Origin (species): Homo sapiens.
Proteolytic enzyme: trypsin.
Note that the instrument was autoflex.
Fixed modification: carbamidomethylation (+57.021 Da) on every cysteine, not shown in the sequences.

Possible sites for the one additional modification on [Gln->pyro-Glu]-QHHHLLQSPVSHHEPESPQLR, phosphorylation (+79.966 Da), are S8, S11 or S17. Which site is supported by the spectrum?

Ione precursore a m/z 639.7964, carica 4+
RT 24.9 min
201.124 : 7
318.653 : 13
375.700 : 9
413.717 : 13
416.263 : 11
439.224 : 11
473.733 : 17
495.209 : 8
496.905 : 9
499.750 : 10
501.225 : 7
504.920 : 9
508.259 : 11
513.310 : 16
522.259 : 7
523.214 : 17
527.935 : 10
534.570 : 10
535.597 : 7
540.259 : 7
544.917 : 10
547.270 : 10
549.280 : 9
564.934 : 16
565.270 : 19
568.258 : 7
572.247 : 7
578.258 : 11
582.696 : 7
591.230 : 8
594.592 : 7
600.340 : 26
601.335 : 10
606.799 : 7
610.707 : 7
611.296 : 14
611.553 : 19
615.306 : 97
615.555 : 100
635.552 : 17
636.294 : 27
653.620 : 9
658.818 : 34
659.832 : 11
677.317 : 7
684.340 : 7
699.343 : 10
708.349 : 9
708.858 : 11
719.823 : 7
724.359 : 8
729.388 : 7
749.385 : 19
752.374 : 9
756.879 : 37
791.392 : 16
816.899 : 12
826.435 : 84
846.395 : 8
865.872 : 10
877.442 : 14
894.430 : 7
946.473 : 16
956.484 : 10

Localized to S8: [Gln->pyro-Glu]-QHHHLLQS[Phospho]PVSHHEPESPQLR. Evidence: y11++ at 658.818, y12++ at 708.349 and y13++ at 756.879. Fits S8. Does not fit S11. Placement on S8 fits y11++ at 658.818, y13++ at 756.879 and y7 at 826.435; placement on S17 does not.

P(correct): 0.99
Peaks accounted for: b5++ = 318.653, y7++ = 413.717, y3 = 416.263, b7++ = 439.224, b8-H3PO4++ = 473.733, y13+++ = 504.920, y4 = 513.310, b9-H3PO4++ = 522.259, b4 = 523.214, b13+++ = 534.570, y5 = 600.340, y10-NH3++ = 606.799, y10++ = 615.306, precursor-NH3++++ = 635.552, b5 = 636.294, y11++ = 658.818, y12-H2O++ = 699.343, y12++ = 708.349, y18+++ = 724.359, y6 = 729.388, b6 = 749.385, b13-H3PO4++ = 752.374, y13++ = 756.879, y14-H3PO4++ = 791.392, b14-H3PO4++ = 816.899, y7 = 826.435, b14++ = 865.872, b7 = 877.442, b8-H3PO4 = 946.473